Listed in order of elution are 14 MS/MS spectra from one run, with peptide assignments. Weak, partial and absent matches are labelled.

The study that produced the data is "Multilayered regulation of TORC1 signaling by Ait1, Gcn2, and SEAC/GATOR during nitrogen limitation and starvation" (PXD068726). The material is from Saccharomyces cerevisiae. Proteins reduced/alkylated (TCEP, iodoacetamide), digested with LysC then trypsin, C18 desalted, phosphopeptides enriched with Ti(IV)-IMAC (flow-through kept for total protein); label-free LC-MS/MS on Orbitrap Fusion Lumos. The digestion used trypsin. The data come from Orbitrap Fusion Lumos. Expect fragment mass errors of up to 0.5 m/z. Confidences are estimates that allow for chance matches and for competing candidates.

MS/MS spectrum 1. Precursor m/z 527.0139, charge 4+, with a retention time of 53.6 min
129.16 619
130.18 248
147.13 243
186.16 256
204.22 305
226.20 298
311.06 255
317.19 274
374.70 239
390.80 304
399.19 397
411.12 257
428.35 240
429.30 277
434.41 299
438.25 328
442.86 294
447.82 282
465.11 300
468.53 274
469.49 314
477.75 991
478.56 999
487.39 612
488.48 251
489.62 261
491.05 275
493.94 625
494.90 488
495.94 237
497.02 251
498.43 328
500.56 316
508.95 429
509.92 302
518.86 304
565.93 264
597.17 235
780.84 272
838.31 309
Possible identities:
1. RKTS[Phospho]DLNQEHGNGSAILGK [65%]
2. RKT[Phospho]SDLNQEHGNGSAILGK [30%]
These differ only in where the modification sits.
Ion assignments (best match):
y10++: 477.75
a1 or y1-H2O: 129.16
b7-H3PO4++: 399.19
b15++: 838.31
y2: 204.22
y3: 317.19
y2-H2O: 186.16
y1: 147.13

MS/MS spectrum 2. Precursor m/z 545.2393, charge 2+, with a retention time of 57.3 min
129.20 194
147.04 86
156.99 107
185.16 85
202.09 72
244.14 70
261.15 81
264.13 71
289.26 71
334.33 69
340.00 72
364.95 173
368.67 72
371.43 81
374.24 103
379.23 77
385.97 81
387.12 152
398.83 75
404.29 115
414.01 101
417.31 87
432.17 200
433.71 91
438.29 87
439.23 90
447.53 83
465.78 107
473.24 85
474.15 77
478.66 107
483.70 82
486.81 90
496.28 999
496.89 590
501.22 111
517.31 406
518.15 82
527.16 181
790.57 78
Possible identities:
1. SNSS[Phospho]PYLNK [95%]
Mods: phosphorylation on S4 | Stretches of unproven order: S1-N2, S4-Y6, L7-N8
Ion assignments:
parent-H3PO4++: 496.28
y1-H2O: 129.20
y3: 374.24
b4-NH3: 439.23
y1: 147.04
b2-NH3: 185.16
y2 or a3: 261.15
y7-H3PO4: 790.57
b2: 202.09
b3: 289.26
y2-NH3: 244.14

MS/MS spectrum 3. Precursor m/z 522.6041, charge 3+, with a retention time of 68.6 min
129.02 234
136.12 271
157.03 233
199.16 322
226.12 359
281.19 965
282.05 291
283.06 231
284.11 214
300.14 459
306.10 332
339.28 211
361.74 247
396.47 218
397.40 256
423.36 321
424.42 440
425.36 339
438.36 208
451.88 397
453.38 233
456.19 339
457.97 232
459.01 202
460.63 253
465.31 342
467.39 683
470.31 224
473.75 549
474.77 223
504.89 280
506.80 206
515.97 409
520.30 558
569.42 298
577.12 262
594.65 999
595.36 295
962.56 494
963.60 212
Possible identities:
1. S[Phospho]PNPQSLARPPPPK [90%]
Mods: phosphorylation on S1 | Stretches of unproven order: S1-N3, P4-Q5, S6-K14
Ion assignments:
y11++: 594.65
b3-H3PO4: 281.19
b9-H3PO4++ or y13+++: 467.39
y9: 962.56
b10-H3PO4++ or b9++: 515.97
y2-H2O: 226.12
y1-H2O: 129.02
y9 isotope: 963.60

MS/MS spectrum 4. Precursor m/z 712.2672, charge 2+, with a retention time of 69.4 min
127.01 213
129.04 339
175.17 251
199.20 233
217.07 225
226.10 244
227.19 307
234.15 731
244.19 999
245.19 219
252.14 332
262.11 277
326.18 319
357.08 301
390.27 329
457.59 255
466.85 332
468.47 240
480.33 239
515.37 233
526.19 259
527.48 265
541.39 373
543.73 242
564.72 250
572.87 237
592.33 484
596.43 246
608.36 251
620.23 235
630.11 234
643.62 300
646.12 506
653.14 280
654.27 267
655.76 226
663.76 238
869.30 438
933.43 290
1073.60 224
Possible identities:
1. TPS[Phospho]DAS[Phospho]ISDQSR [50%]
2. T[Phospho]PSDAS[Phospho]ISDQSR [25%]
3. T[Phospho]PSDASIS[Phospho]DQSR [5%]
4. TPS[Phospho]DASIS[Phospho]DQSR [5%]
These differ only in where the modification sits.
Ion assignments (best match):
y5: 592.33
y3: 390.27
y2: 262.11
y1: 175.17
parent-H3PO4++: 663.76
b2: 199.20

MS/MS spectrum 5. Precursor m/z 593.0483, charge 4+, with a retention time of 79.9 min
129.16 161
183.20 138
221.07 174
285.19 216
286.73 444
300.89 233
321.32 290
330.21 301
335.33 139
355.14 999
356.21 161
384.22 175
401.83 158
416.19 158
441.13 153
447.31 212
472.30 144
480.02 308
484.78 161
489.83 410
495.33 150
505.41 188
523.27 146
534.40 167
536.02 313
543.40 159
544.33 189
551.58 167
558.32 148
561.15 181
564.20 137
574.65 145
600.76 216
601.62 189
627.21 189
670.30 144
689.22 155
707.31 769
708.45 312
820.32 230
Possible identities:
1. RKVSFS[Phospho]TANEVHIIPSSDSSK [45%]
2. RKVSFST[Phospho]ANEVHIIPSSDSSK [30%]
3. RKVS[Phospho]FSTANEVHIIPSSDSSK [25%]
These differ only in where the modification sits.
Ion assignments (best match):
y7: 707.31
y10++: 536.02
y7 isotope: 708.45
y8: 820.32
b2: 285.19
b10++: 600.76
b3: 384.22
a1 or y1-H2O: 129.16
y5: 523.27
b12-H3PO4++: 670.30

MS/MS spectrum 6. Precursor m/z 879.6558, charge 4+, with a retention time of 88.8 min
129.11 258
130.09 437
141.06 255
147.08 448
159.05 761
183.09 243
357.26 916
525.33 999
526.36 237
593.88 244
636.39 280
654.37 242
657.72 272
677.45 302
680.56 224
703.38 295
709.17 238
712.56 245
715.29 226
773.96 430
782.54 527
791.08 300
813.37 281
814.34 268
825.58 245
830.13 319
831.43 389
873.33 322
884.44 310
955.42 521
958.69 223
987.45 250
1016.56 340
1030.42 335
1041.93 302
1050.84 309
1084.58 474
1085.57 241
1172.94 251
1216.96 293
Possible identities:
1. KSSDIDQVNNAEDPSRDTSGWEEADDEPAPIK [90%]
Mods: none | Stretches of unproven order: K1-V8, N10-A11, E12-D13, P14-S15, R16-E22, P28-A29, P30-I31
Ion assignments:
y5: 525.33
y3: 357.26
imm. W: 159.05
y9: 955.42
y10: 1084.58
y1: 147.08
y1-NH3: 130.09
b19++ or b28+++: 1030.42
b8: 873.33
y8: 884.44
y19++: 1050.84
b22++: 1216.96
y6-H2O: 636.39
y1-H2O: 129.11
y21++: 1172.94
b9: 987.45
y6: 654.37
y10 isotope: 1085.57
b13++: 709.17
y5 isotope: 526.36
y17++: 958.69

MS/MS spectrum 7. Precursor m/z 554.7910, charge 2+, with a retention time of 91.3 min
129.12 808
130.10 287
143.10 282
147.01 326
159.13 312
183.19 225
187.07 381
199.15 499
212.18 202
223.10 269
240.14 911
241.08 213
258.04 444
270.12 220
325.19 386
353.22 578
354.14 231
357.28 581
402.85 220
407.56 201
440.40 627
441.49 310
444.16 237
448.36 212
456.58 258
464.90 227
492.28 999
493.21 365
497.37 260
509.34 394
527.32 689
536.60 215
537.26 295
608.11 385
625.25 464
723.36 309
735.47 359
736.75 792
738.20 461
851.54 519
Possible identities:
1. EQLIST[Phospho]PIK [90%]
2. EQLIS[Phospho]TPIK [10%]
These differ only in where the modification sits.
Mods: phosphorylation on T6 | Stretches of unproven order: E1-Q2, P7-I8
Ion assignments (best match):
b2-H2O: 240.14
y1-H2O: 129.12
y5-H3PO4: 527.32
y3: 357.28
b3-H2O: 353.22
y7: 851.54
y5: 625.25
y6: 738.20
b2: 258.04
y1: 147.01
y4++: 270.12

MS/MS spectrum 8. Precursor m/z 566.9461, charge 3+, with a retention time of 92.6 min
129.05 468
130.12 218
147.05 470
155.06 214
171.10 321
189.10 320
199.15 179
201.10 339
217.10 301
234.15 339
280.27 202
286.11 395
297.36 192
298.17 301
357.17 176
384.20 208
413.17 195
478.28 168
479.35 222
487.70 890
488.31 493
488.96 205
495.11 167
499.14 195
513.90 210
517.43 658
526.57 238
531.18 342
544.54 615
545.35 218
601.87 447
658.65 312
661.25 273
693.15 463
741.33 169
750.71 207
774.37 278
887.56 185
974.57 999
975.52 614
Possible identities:
1. TDS[Phospho]IDIPVRQPYSK [90%]
2. T[Phospho]DSIDIPVRQPYSK [10%]
These differ only in where the modification sits.
Mods: phosphorylation on S3 | Stretches of unproven order: T1-D2, P7-Y12
Ion assignments (best match):
y8: 974.57
y8++: 487.70
y9++: 544.54
y8 isotope: 975.52
y1: 147.05
y1-H2O: 129.05
y12-H3PO4++: 693.15
y10++: 601.87
b3-H3PO4: 286.11
y2: 234.15
a2: 189.10
y11++: 658.65
b2: 217.10
b3: 384.20
y13-H3PO4++: 750.71
b2-H2O or y3++: 199.15
y12+++: 495.11

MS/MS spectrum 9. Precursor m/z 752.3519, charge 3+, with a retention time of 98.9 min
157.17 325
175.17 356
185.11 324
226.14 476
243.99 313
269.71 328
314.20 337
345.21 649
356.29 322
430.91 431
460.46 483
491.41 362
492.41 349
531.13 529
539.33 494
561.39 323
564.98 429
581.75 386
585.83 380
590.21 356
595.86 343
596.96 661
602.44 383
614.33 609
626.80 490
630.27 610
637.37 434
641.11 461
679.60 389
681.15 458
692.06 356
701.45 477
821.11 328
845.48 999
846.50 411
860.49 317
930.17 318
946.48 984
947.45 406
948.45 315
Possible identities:
1. ETTPQSSNS[Phospho]PSITGSAVADVAR [35%]
2. ETT[Phospho]PQSSNSPSITGSAVADVAR [20%]
3. ETTPQSSNSPS[Phospho]ITGSAVADVAR [10%]
4. ET[Phospho]TPQSSNSPSITGSAVADVAR [5%]
5. anything else [30%]
These differ only in where the modification sits.
Ion assignments (best match):
y9: 845.48
y10: 946.48
y3: 345.21
y6: 630.27
y5: 531.13
y4: 460.46
y7: 701.45
y9 isotope: 846.50
y10 isotope: 947.45
y1: 175.17
y1-H2O: 157.17

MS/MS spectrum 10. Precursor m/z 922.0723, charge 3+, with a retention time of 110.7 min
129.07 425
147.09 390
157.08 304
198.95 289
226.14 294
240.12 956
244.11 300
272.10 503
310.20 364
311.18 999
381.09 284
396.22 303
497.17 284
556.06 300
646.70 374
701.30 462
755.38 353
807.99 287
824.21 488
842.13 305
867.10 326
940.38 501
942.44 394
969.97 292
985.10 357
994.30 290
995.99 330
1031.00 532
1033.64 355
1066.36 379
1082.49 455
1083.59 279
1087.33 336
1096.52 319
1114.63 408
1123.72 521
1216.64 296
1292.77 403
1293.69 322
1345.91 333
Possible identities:
1. STTNQS[Phospho]PVSDHAS[Phospho]PISTDQDLIYK [35%]
2. STTNQS[Phospho]PVS[Phospho]DHASPISTDQDLIYK [15%]
3. ST[Phospho]TNQSPVSDHAS[Phospho]PISTDQDLIYK [10%]
4. S[Phospho]TTNQSPVSDHAS[Phospho]PISTDQDLIYK [5%]
5. anything else [35%]
These differ only in where the modification sits.
Ion assignments (best match):
b3-H2O: 272.10
y9: 1082.49
y1-H2O: 129.07
y11: 1292.77
y1: 147.09
b20-H3PO4++: 1066.36
y2: 310.20
y17++: 985.10
y18++: 1033.64
y11 isotope: 1293.69
b15++: 842.13
b11-H2O: 1216.64
y9 isotope: 1083.59

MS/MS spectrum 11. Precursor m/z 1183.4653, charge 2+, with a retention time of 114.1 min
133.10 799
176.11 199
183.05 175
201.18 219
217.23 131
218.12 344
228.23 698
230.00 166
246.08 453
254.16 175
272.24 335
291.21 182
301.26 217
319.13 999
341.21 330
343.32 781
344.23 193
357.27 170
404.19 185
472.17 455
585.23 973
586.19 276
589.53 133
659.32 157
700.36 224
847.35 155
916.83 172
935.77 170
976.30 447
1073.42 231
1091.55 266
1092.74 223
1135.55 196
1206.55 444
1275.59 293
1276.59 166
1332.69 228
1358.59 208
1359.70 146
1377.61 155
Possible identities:
1. TGC[Carbamidomethyl]IS[Phospho]EEDTSDDEFDIEAPR [45%]
2. TGC[Carbamidomethyl]ISEEDTS[Phospho]DDEFDIEAPR [45%]
3. TGC[Carbamidomethyl]ISEEDT[Phospho]SDDEFDIEAPR [10%]
These differ only in where the modification sits.
Ion assignments (best match):
b3: 319.13
y5: 585.23
y3: 343.32
y4: 472.17
y8: 976.30
y10: 1206.55
y2: 272.24
b11 or y11-H2O: 1275.59
y5 isotope: 586.19
y9: 1091.55
b9: 1073.42
y6: 700.36
y9 isotope: 1092.74
b3-H2O: 301.26
a4: 404.19
a3: 291.21
y2-H2O: 254.16
y12-NH3: 1377.61
y7: 847.35

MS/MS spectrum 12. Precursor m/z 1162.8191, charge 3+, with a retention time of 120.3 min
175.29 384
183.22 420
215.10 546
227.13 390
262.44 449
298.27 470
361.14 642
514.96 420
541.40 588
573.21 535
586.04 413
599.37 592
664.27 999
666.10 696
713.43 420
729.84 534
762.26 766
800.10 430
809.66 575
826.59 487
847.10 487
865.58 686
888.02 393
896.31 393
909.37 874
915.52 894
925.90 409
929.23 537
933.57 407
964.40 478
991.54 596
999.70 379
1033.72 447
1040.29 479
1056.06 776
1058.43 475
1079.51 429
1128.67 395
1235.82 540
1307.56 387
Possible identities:
1. IAHTEFDDELFTEDDGY[Phospho]NSQDSDTTSLNAR [45%]
2. IAHTEFDDELFTEDDGYNS[Phospho]QDSDTTSLNAR [25%]
3. IAHTEFDDELFT[Phospho]EDDGYNSQDSDTTSLNAR [15%]
4. anything else [15%]
These differ only in where the modification sits.
Ion assignments (best match):
y7: 762.26
b8: 929.23
b17++ or b9-H2O: 1040.29
y9: 964.40
b9: 1058.43
y10: 1079.51

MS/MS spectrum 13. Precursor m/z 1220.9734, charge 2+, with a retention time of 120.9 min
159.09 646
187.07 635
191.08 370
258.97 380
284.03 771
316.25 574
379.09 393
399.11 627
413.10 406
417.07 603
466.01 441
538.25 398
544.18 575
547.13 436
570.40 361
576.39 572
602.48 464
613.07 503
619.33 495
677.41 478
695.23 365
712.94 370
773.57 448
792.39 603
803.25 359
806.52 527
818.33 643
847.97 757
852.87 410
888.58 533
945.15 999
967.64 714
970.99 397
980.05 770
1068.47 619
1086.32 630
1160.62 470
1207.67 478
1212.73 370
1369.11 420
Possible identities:
1. DAETADIGDQS[Phospho]EVES[Phospho]DTEELK [75%]
2. DAETADIGDQS[Phospho]EVESDT[Phospho]EELK [5%]
3. DAETADIGDQSEVES[Phospho]DT[Phospho]EELK [5%]
These differ only in where the modification sits.
Ion assignments (best match):
a2: 159.09
b2: 187.07
b4-H2O: 399.11
b4: 417.07
b3: 316.25
b9: 888.58
y5: 619.33
y10-H3PO4: 1160.62
b8: 773.57

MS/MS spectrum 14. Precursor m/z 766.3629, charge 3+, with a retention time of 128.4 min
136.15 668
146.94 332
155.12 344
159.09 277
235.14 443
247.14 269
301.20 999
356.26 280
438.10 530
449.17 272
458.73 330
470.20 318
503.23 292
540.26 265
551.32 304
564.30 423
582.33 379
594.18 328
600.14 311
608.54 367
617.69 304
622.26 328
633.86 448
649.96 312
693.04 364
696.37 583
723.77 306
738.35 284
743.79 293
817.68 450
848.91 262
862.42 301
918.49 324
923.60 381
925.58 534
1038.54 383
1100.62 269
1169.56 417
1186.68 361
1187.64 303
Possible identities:
1. T[Phospho]NDSSLLPGYMDSATLLHPGK [60%]
2. TNDS[Phospho]SLLPGYMDSATLLHPGK [15%]
3. TNDSS[Phospho]LLPGYMDSATLLHPGK [15%]
These differ only in where the modification sits.
Ion assignments (best match):
y3: 301.20
imm. Y: 136.15
y4: 438.10
b15++: 817.68
y11: 1169.56
y10: 1038.54
y9: 923.60
y1: 146.94
b6-H3PO4: 600.14
y5: 551.32
y14++: 743.79